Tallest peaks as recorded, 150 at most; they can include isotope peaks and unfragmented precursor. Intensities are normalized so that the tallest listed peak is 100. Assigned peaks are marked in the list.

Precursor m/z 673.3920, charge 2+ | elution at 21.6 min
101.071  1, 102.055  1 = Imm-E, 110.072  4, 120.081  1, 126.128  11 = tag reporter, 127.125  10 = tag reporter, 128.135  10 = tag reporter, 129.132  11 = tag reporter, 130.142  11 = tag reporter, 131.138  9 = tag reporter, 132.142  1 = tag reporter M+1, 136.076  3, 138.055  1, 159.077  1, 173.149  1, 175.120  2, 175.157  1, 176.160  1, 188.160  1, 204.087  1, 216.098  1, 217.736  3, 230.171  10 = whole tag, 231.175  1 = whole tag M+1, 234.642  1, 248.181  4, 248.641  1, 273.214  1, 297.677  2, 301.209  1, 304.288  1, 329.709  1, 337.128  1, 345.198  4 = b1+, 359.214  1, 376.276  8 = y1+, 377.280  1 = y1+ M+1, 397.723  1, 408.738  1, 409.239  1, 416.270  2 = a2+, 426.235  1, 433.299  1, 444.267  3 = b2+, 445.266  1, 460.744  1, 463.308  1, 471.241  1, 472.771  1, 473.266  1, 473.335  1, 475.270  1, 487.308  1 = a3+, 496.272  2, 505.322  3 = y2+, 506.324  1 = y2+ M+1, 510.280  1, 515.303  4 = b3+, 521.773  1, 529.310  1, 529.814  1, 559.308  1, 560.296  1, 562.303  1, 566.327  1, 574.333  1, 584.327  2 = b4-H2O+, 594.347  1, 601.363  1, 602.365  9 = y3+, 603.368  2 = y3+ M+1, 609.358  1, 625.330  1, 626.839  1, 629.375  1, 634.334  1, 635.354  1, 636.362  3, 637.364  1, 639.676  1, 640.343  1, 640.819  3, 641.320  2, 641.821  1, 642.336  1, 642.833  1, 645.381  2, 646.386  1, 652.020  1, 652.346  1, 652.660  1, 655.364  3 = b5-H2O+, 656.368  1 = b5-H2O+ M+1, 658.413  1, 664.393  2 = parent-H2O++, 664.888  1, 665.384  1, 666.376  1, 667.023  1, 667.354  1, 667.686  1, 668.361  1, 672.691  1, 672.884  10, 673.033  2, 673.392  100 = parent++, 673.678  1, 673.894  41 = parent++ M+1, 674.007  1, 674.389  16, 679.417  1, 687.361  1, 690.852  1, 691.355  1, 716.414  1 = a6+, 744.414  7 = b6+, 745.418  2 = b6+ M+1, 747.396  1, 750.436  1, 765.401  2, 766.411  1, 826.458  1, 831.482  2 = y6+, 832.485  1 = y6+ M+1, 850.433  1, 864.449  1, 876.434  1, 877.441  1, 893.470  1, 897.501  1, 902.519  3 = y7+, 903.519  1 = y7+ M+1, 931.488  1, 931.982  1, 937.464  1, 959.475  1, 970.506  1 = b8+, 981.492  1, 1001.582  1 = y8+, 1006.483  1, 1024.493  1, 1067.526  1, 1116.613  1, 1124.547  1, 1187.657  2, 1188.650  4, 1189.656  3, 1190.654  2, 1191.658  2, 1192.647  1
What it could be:
* (tmt)-DVASAAPEK(tmt) [99%]
Modifications: a TMT 6/10/11-plex tag on the N-terminus and a TMT 6/10/11-plex tag on K9 | Theoretical neutral mass: 1344.7655 Da | Error: +2.9 ppm | Species: Rattus norvegicus | Neutral mass: 1344.769 Da | Residues whose order the peaks leave open: S4-A6

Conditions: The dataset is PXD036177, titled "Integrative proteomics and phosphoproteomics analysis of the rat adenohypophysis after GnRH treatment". Biological source: Rattus norvegicus. Recorded for this sample: material: adenohypophysis; multiplexed conditions: negative control and GnRH (gonadorelin) treated. Protease used: trypsin. The instrument in this experiment was Q Exactive HF; ions were fragmented by HCD.